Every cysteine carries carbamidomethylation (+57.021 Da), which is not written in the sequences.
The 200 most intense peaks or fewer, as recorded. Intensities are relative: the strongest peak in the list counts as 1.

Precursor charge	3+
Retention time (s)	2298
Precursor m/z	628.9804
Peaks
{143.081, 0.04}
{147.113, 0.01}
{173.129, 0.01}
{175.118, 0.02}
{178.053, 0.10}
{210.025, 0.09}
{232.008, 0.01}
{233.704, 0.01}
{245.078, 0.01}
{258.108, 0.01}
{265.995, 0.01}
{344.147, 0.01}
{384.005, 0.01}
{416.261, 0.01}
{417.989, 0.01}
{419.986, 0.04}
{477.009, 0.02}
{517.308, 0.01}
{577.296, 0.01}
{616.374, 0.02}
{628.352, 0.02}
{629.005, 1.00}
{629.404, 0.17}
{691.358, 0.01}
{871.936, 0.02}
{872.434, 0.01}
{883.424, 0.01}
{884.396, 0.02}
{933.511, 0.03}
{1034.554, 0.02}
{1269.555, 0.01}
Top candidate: AADEVIDHTTTDVTAAVR
Confidence in the match: probable
Molecular formula: C78H129N23O31
Bonds covered: 7 of 17
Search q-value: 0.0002
Neutral mass: 1883.919 Da
Order not shown by the fragments: E4-H8, T9-D12, A15-V17
Explained peaks:
ion	m/z
y1	175.118
y4	416.261
y5	517.308
y6	616.374
y10	1034.554
y16++	871.936
b2	143.081
b3	258.108
b12	1269.555
y11-H2O++	577.296
y13-H2O++	691.358
y16++ M+1	872.434

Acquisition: Species of origin: Amycolatopsis mediterranei S699. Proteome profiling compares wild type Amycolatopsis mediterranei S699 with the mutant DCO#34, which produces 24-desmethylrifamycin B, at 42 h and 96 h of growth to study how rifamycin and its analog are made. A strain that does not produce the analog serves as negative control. Sample conditions: material: cells. Proteolytic enzyme: trypsin. These spectra were measured on Q Exactive.